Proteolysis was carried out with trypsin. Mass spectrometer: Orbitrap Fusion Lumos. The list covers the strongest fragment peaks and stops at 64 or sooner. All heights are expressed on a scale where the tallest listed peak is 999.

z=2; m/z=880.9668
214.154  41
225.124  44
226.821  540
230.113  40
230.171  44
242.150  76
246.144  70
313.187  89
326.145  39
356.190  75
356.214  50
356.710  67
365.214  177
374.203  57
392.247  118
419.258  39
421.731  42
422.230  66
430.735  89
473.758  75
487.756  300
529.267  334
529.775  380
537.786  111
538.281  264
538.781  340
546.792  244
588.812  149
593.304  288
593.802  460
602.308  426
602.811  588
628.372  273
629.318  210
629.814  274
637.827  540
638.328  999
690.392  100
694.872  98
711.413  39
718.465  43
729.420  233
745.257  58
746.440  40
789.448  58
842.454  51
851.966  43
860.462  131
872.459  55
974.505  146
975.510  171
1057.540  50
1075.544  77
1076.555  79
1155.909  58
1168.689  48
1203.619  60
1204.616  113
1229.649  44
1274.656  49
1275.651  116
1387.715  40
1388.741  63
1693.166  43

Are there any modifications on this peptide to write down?
Affirmative: a TMTpro tag on the N-terminus.

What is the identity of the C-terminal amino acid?
Asparagine, i.e. N.

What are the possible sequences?
[TMTpro]-SHVTMNTQALQLN (confidence 99%)

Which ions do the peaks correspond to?
m/z 246.14: y2
m/z 374.20: y3
m/z 392.25: b1
m/z 628.37: b3
m/z 729.42: b4
m/z 860.46: b5
m/z 974.51: b6
m/z 487.76: b6 2+
m/z 1075.54: b7
m/z 538.28: b7 2+
m/z 1203.62: b8
m/z 602.31: b8 2+
m/z 1274.66: b9
m/z 637.83: b9 2+
m/z 356.19: y3-H2O
m/z 711.41: b4-H2O
m/z 842.45: b5-H2O
m/z 1057.54: b7-H2O
m/z 593.30: b8-H2O 2+
m/z 629.32: b9-NH3 2+
m/z 872.46: prec-NH3 2+
m/z 214.15: int LQ-CO
m/z 230.11: int TQ
m/z 242.15: int LQ
m/z 313.19: int QAL
m/z 538.78: b7 2+ isotope
m/z 602.81: b8 2+ isotope
m/z 629.81: b9-NH3 2+ isotope
m/z 975.51: b6 isotope
m/z 1076.56: b7 isotope

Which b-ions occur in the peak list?
b1, b3, b4, b5, b6, b7, b8 and b9.

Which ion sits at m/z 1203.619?
The peak at m/z 1203.619 belongs to b8, i.e. the first 8 residues (SHVTMNTQ), charge 1+.

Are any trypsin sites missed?
It has none.